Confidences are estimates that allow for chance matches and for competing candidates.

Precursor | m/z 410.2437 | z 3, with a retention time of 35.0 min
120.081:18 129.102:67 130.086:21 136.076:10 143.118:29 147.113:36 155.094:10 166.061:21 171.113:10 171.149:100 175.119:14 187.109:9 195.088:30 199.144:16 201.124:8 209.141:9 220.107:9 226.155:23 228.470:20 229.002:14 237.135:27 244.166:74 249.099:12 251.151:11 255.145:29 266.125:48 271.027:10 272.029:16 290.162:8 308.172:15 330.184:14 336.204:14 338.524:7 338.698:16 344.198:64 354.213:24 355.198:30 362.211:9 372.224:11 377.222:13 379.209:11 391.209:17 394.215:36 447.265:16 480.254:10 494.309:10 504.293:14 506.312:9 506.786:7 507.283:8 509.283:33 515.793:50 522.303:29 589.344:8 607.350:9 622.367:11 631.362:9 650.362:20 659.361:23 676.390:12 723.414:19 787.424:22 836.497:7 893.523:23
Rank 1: VVHGLTLHQPK (prob. 99%)
Modifications: none; Elemental formula: C56H93N17O14; Theoretical neutral mass: 1227.7088 Da; Bonds covered: 10 of 10; Organism: Homo sapiens; Measured neutral mass: 1227.709 Da; Termini: one end was not made by the enzyme
Peak labels:
129.102 → y1-H2O
130.086 → y1-NH3
143.118 → internal GL-CO
147.113 → y1
171.113 → internal GL
171.149 → a2
195.088 → internal HG
199.144 → b2
209.141 → internal VH-CO
226.155 → y2-H2O
237.135 → internal VH
244.166 → y2
251.151 → internal LH
255.145 → y4 2+
266.125 → internal HQ
308.172 → internal HGL
336.204 → b3
344.198 → y9 3+
354.213 → y3-H2O
355.198 → y3-NH3
362.211 → y6 2+
372.224 → y3
377.222 → y10 3+
379.209 → internal LHQ
447.265 → y8 2+
480.254 → internal TLHQ
506.312 → b5
506.786 → y9-H2O 2+
507.283 → y9-NH3 2+
509.283 → y4
515.793 → y9 2+
589.344 → b6-H2O
607.350 → b6
622.367 → y5
723.414 → y6
836.497 → y7
893.523 → y8

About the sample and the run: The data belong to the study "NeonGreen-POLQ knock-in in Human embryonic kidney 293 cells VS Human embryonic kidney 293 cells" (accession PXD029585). Sample species: Homo sapiens. The proteins had been digested by trypsin. Acquired on Orbitrap Exploris 480 with HCD.